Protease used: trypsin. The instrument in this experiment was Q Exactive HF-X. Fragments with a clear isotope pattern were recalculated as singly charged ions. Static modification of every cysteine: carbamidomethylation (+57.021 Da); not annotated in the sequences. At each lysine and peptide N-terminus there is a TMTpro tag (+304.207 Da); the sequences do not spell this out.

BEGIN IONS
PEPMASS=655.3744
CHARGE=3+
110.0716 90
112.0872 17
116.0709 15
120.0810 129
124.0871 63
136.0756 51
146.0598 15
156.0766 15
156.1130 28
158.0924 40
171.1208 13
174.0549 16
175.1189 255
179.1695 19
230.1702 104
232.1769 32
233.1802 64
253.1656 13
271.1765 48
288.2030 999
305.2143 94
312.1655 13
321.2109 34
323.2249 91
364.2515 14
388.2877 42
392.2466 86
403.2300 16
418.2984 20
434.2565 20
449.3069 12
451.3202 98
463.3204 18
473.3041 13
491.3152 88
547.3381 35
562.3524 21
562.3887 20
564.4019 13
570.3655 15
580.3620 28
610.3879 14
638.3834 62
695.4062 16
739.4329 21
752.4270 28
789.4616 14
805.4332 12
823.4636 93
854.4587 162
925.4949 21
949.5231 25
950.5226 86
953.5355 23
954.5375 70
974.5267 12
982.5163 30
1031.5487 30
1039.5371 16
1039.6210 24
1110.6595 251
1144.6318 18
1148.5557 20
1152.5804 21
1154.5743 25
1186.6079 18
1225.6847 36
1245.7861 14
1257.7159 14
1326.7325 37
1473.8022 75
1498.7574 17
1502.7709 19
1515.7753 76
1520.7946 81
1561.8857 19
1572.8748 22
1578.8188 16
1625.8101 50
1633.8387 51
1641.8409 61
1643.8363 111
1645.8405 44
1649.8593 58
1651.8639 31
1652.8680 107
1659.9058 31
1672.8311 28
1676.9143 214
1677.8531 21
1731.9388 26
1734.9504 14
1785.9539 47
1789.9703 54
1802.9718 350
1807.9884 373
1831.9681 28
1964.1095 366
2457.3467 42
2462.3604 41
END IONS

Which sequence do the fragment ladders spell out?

The neutral mass calculated from the precursor m/z 655.3744 and charge 3+ is 1963.101 Da.

Beginning at water plus a proton (19.018), read the y ions from the C-terminus:
y1 175.1189: +156.1011 = R
y2 288.2030: +113.0841 = L/I
y3 403.2300: +115.0270 = D
y? 1039.6210: +636.3910 = an unread stretch
y? 1110.6595: +71.0385 = A
y? 1225.6847: +115.0252 = D
y? 1326.7325: +101.0478 = T
y? 1473.8022: +147.0697 = F
y? 1572.8748: +99.0726 = V
Final y -> MH+: 391.23 = S with the terminal +304.21

Series: b; read from: N-terminus; start: a proton (1.007):
b1 392.2466: +391.2393 = S with the terminal +304.21
b2 491.3152: +99.0686 = V
b3 638.3834: +147.0682 = F
b4 739.4329: +101.0495 = T
b5 854.4587: +115.0258 = D
b6 925.4949: +71.0362 = A
b7 982.5163: +57.0214 = G
b9 1561.8857: +579.3694 = tentatively F + K(+304.21), order unknown
b10 1676.9143: +115.0286 = D
Gap from the last b ion to MH+ - H2O: 269.18 = tentatively L/I + R, order unknown

From these steps alone: SVFTDAG{579.3694}DLR. L stands for leucine or isoleucine, which have the same mass.

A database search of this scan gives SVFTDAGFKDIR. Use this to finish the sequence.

The gap of 579.3694 is FK(tmtpro), calculated 579.371.
Calculated mass 1963.102 Da; observed 1963.101 Da.

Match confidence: high
Ion assignments:
- 112.0872: imm R-NH3
- 120.0810: imm F
- 158.0924: y1-NH3
- 175.1189: y1
- 271.1765: y2-NH3
- 288.2030: y2
- 305.2143: tag ion
- 364.2515: a1
- 392.2466: b1
- 403.2300: y3
- 463.3204: a2
- 473.3041: b2-H2O
- 491.3152: b2
- 610.3879: a3
- 638.3834: b3
- 695.4062: internal-FKD
- 739.4329: b4
- 752.4270: internal-GFKD
- 854.4587: b5
- 925.4949: b6
- 982.5163: b7
- 1039.6210: y6
- 1110.6595: y7
- 1225.6847: y8
- 1326.7325: y9
- 1473.8022: y10
- 1561.8857: b9
- 1572.8748: y11
- 1676.9143: b10
- 1964.1095: precursor